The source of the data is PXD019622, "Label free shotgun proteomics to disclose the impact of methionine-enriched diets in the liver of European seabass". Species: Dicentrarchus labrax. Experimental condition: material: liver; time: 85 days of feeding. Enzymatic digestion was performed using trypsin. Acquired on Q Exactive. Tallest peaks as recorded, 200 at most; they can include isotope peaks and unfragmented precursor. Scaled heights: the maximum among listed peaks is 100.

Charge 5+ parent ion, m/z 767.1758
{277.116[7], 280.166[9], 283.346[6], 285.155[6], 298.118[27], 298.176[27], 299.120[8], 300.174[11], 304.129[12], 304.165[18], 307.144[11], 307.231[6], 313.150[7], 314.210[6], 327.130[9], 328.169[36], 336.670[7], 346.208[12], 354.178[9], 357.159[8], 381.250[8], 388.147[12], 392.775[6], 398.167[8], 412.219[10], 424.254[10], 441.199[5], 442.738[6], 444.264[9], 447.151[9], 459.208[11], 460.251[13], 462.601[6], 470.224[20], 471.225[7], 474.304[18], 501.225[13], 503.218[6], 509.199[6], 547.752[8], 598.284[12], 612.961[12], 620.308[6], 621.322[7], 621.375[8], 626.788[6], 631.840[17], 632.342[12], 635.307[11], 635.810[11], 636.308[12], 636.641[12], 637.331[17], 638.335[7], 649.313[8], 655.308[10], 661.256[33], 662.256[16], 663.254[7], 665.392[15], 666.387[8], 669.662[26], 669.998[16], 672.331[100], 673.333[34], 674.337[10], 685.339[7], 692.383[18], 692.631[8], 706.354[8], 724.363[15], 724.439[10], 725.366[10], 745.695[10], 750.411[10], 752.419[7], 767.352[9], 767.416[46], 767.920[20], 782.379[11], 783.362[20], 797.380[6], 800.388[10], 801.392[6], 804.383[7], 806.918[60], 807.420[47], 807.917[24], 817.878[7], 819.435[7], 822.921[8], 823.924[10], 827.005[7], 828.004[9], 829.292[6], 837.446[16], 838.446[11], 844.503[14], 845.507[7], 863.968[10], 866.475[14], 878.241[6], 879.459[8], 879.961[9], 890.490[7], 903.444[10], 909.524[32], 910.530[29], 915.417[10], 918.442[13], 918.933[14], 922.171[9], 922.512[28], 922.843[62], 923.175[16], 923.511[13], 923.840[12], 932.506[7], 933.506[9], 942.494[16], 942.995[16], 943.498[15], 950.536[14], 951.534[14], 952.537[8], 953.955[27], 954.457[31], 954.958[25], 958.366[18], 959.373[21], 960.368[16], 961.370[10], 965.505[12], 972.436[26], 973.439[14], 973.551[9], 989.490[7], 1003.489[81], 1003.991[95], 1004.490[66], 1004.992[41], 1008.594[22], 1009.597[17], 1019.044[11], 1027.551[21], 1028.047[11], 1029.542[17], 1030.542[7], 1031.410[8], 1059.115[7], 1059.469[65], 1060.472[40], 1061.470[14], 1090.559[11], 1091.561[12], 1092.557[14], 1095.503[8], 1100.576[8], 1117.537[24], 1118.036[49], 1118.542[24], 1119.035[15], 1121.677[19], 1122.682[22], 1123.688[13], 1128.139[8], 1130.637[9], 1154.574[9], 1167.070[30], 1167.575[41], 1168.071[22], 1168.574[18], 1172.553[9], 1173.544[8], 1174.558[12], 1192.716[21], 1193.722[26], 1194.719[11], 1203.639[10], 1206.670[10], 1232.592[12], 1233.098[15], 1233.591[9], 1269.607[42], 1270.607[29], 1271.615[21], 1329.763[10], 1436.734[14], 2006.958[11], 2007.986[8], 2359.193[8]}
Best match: AFITHAGSHGLFEGLC(+57.02)HAVPMVMVPISGDQPDNAQK
Conf.: 0.90
Mods: carbamidomethylation on C16
Elemental formula: C168H259N47O50S3
Theoretical neutral mass: 3830.8331 Da
Precursor mass error: +2.5 ppm
Share of listed intensity explained: 44%
Backbone bonds with an ion: 16 of 35
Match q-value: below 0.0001
From protein: glucuronosyltransferase (LOC127363941, A0A8P4GFE8)
Measured neutral mass: 3830.843 Da
Residues whose order the peaks leave open: A1-L11, F12-H17, P20-M21, P31-D32, A34-K36
Fragment matches:
y6 672.331
b19++ M+1 1003.991
b19++ 1003.489
b19++ M+2 1004.490
y10 1059.469
b21++ M+1 1118.036
y12 1269.607
b22++ M+1 1167.575
b19++ M+3 1004.992
y10 M+1 1060.472
int VPM 328.169
y6 M+1 673.333
b18++ M+1 954.457
b22++ 1167.070
y12 M+1 1270.607
b18++ 953.955
int PIS 298.176
y9 972.436
b18++ M+2 954.958
b21++ M+2 1118.542
b21++ 1117.537
b22++ M+2 1168.071
y12 M+2 1271.615
int PISGD 470.224
y7-NH3 783.362
b22++ M+3 1168.574
b23++ M+1 1233.098
b21++ M+3 1119.035
b11 1092.557
y9 M+1 973.439
y10 M+2 1061.470
b17++ 918.442
y4 460.251
b23++ 1232.592
int SGDQ 388.147
b18+++ M+1 636.641
int PISGDQ 598.284
y3 346.208
b18+++ 636.308
y12++ M+1 635.810
y7-H2O 782.379
int PMVM 459.208
y12++ 635.307
y7 800.388
y8 915.417
y6-NH3 655.308
y6 M+2 674.337
y11 1172.553
int PIS-H2O 280.166
int PDN 327.130
b23++ M+2 1233.591
int GDQP 398.167
y6++ 336.670
int PISGD M+1 471.225
y7 M+1 801.392
y12-NH3++ 626.788